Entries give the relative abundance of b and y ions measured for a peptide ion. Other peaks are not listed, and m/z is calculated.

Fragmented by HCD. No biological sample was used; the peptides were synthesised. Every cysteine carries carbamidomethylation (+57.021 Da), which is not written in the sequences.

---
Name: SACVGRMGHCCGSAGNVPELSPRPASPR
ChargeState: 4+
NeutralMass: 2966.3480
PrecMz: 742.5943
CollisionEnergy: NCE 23
peaks:
  159.076: 31  # b2+
  319.107: 26  # b3+
  478.713: 32  # b9++
  490.785: 57  # y9++
  558.728: 41  # b10++
  603.833: 56  # y11++
  638.744: 26  # b11++
  671.319: 46  # y19+++
  710.771: 22  # b13++
  717.006: 19  # y20+++
  736.013: 50  # y21+++
  738.900: 78  # y14++
  746.289: 51  # b14++
  774.418: 100  # y15++
  779.693: 18  # y22+++
  817.934: 33  # y16++
  819.360: 26  # b8+
  831.821: 30  # b16++
  846.445: 95  # y17++
  850.734: 85  # y24+++
  881.355: 42  # b17++
  883.757: 53  # y25+++
  899.402: 22  # b26+++
  926.460: 86  # y18++
  937.100: 16  # y26+++
  956.419: 59  # b9+
  994.403: 47  # b19++
  1006.475: 30  # y19++

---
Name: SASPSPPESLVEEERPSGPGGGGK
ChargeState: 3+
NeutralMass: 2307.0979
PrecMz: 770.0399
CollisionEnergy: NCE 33
peaks:
  131.081: 13  # y3++
  147.113: 6  # y1+
  159.076: 24  # b2+
  204.134: 3  # y2+
  246.108: 11  # b3+
  261.156: 2  # y3+
  318.177: 2  # y4+
  343.161: 1  # b4+
  430.193: 3  # b5+
  435.233: 2  # y10++
  472.251: 2  # y6+
  499.754: 7  # y11++
  529.273: 4  # y7+
  564.276: 4  # y12++
  628.797: 4  # y13++
  678.331: 8  # y14++
  713.358: 10  # y9+
  734.873: 4  # y15++
  778.389: 15  # y16++
  842.910: 11  # y17++
  869.459: 5  # y10+
  891.437: 68  # y18++
  939.963: 100  # y19++
  983.479: 20  # y20++
  998.501: 5  # y11+
  1032.006: 12  # y21++
  1075.522: 6  # y22++
  1127.544: 4  # y12+
  1256.587: 8  # y13+
  1355.655: 6  # y14+
  1555.771: 3  # y16+
  1781.866: 4  # y18+

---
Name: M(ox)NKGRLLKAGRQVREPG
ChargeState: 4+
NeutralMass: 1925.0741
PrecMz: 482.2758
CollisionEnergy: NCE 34
peaks:
  173.092: 32  # y2+
  262.086: 5  # b2+
  302.155: 6  # b5++
  415.239: 6  # b7++
  449.746: 5  # y8++
  485.265: 24  # y9++
  493.967: 6  # y13+++
  512.974: 100  # y14+++
  549.312: 27  # y10++
  555.673: 90  # y15+++
  585.337: 5  # b15+++
  593.687: 59  # y16+++
  605.854: 10  # y11++
  662.396: 11  # y12++
  685.363: 6  # y6+

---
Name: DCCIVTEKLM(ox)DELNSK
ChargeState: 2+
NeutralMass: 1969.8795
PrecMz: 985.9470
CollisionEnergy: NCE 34
peaks:
  147.113: 15  # y1+
  234.145: 28  # y2+
  276.065: 44  # b2+
  348.188: 27  # y3+
  436.096: 100  # b3+
  461.272: 17  # y4+
  549.180: 32  # b4+
  590.314: 24  # y5+
  648.248: 7  # b5+
  662.327: 4  # y11++
  705.341: 13  # y6+
  852.377: 7  # y7+
  965.461: 11  # y8+
  1093.556: 10  # y9+
  1323.646: 20  # y11+
  1422.714: 13  # y12+

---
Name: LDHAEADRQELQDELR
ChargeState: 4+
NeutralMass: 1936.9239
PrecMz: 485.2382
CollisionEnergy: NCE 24
peaks:
  175.119: 4  # y1+
  229.118: 1  # b2+
  266.640: 1  # y4++
  283.632: 1  # b5++
  288.203: 13  # y2+
  319.151: 1  # b6++
  330.669: 2  # y5++
  366.177: 2  # b3+
  387.211: 1  # y6++
  389.179: 9  # b10+++
  417.246: 12  # y3+
  426.874: 1  # b11+++
  437.214: 2  # b4+
  454.715: 1  # b8++
  469.560: 1  # b12+++
  518.744: 8  # b9++
  532.273: 47  # y4+
  566.257: 2  # b5+
  583.265: 100  # b10++
  608.954: 5  # y15+++
  639.807: 39  # b11++
  660.331: 17  # y5+
  686.844: 2  # y11++
  703.837: 4  # b12++
  761.350: 3  # b13++
  786.884: 1  # y13++
  1165.523: 1  # b10+

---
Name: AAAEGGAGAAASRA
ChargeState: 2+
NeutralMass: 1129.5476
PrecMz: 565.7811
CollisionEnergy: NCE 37
peaks:
  143.081: 68  # b2+
  214.119: 38  # b3+
  246.156: 3  # y2+
  302.164: 1  # y7++
  333.188: 10  # y3+
  337.683: 1  # y8++
  343.161: 4  # b4+
  394.704: 1  # y10++
  404.225: 20  # y4+
  457.204: 3  # b6+
  459.225: 1  # y11++
  475.262: 34  # y5+
  494.744: 1  # y12++
  521.257: 1  # b13++
  528.241: 1  # b7+
  546.299: 19  # y6+
  603.321: 67  # y7+
  674.358: 24  # y8+
  731.379: 33  # y9+
  788.401: 100  # y10+
  917.444: 28  # y11+
  988.481: 14  # y12+
  1059.518: 1  # y13+

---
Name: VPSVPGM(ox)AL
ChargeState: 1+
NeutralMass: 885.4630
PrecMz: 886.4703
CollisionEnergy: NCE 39
peaks:
  132.102: 4  # y1+
  197.128: 42  # b2+
  203.139: 14  # y2+
  284.160: 95  # b3+
  350.174: 25  # y3+
  383.229: 15  # b4+
  407.196: 12  # y4+
  504.249: 100  # y5+
  537.303: 2  # b6+
  603.317: 5  # y6+
  684.339: 1  # b7+

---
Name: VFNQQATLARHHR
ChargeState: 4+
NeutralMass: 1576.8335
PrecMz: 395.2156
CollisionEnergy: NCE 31
peaks:
  175.119: 65  # y1+
  247.144: 16  # b2+
  303.173: 15  # y4++
  312.178: 8  # y2+
  338.691: 23  # y5++
  361.187: 11  # b3+
  395.233: 84  # y6++
  445.757: 100  # y7++
  449.237: 14  # y3+
  481.276: 86  # y8++
  489.246: 15  # b4+
  545.305: 21  # y9++
  605.338: 4  # y4+
  609.334: 13  # y10++
  617.304: 4  # b5+
  666.356: 9  # y11++

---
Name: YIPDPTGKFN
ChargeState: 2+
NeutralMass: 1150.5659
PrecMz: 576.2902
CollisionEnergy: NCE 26
peaks:
  133.061: 5  # y1+
  277.155: 16  # b2+
  280.129: 2  # y2+
  332.177: 13  # y6++
  389.690: 1  # y7++
  438.217: 100  # y8++
  465.246: 2  # y4+
  494.759: 3  # y9++
  566.293: 2  # y5+
  663.346: 50  # y6+
  778.373: 7  # y7+
  875.426: 65  # y8+